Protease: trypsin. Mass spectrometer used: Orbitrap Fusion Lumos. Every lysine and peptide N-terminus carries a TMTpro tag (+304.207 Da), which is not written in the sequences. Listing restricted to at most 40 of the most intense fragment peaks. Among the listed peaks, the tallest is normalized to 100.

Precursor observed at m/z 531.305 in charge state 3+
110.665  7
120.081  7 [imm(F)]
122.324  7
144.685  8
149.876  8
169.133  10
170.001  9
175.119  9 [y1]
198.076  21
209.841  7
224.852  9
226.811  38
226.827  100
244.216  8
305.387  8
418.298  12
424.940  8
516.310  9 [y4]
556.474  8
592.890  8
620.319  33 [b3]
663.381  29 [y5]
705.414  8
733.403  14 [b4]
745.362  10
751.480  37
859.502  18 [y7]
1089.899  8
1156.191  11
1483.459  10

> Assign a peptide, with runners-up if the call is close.
1. DAEIPVFLLDR (0.99)